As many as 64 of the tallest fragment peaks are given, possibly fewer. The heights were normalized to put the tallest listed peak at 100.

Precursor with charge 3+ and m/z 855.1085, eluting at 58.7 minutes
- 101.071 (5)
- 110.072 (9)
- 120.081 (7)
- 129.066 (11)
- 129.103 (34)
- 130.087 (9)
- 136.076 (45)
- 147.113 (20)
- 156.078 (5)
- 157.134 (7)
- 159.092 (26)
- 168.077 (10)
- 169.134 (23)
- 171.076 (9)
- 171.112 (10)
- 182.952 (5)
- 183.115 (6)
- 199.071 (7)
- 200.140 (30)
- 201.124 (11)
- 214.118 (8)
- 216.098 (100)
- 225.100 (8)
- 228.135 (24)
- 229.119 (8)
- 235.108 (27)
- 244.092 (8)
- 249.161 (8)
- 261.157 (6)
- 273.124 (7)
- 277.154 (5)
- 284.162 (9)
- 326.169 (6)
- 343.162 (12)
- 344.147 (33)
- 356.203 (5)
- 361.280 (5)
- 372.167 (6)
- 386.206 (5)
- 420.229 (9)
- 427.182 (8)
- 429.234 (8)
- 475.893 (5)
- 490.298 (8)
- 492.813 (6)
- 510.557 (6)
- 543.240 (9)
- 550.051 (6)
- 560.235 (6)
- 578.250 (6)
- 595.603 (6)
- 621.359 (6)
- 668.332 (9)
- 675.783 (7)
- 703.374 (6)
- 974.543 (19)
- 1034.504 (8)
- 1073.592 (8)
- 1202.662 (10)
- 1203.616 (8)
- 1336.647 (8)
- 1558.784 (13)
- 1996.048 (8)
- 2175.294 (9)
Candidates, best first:
* TNIDDIYAVGDAIEVSHFITNKK (90%)
Mods: none | Molecular formula: C114H179N29O38 | Calculated mass: 2562.2966 Da | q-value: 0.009 | Precursor neutral mass: 2562.304 Da
Peak labels:
mz,ion
110.07,imm H
120.08,imm F
129.10,y1-H2O
130.09,y1-NH3
136.08,imm Y
147.11,y1
199.07,b2-NH3
216.10,b2
228.14,internal AVG
244.09,internal GDA
343.16,internal NID
344.15,internal IDD
372.17,internal SHF
427.18,b4-NH3
429.23,internal IEVS
490.30,y4
974.54,y8
1202.66,y10

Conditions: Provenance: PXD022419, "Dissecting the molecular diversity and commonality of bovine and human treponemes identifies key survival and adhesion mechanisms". Sample conditions: organism: Treponema pedis; material: cell pellet. enzyme=trypsin. Mass spectrometer: Q Exactive.